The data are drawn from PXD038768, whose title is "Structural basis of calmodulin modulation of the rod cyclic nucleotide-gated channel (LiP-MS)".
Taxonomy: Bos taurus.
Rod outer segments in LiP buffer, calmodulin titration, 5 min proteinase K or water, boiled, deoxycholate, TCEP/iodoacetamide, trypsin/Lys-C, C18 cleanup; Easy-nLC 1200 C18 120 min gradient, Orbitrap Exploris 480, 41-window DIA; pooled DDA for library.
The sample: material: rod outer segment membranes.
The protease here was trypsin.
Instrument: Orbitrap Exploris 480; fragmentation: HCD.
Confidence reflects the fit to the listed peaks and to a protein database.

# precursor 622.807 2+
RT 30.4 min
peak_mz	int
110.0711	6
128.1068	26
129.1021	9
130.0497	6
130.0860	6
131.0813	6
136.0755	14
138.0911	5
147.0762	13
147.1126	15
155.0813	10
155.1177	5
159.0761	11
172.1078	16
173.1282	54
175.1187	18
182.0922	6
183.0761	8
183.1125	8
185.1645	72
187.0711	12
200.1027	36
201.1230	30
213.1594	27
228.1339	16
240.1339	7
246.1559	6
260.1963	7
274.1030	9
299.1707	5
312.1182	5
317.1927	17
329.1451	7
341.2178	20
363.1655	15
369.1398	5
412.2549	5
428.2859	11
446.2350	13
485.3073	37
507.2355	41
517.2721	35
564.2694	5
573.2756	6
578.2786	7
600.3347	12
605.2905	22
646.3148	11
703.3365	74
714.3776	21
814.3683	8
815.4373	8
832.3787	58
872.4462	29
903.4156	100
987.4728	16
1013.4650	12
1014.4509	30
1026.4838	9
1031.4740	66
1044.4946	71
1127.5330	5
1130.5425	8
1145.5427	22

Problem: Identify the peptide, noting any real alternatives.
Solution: VTGDGTNDGPALK
Assignment confidence: 0.99
Not ruled out: n/a

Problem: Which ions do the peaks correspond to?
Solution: 129.1021 y1-H2O; 130.0860 y1-NH3; 147.1126 y1; 173.1282 a2; 183.1125 b2-H2O; 201.1230 b2; 240.1339 b3-H2O; 260.1963 y2; 274.1030 int. TGD; 428.2859 y4; 485.3073 y5; 564.2694 y12-H2O^2; 573.2756 y12^2; 600.3347 y6; 714.3776 y7; 872.4462 y9; 987.4728 y10; 1026.4838 y11-H2O; 1044.4946 y11; 1127.5330 y12-H2O; 1145.5427 y12

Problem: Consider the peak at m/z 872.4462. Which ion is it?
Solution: m/z 872.4462 is identified as y9, representing the last 9 residues (GTNDGPALK), charge 1+.

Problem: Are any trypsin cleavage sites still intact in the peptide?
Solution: Missed sites: 0.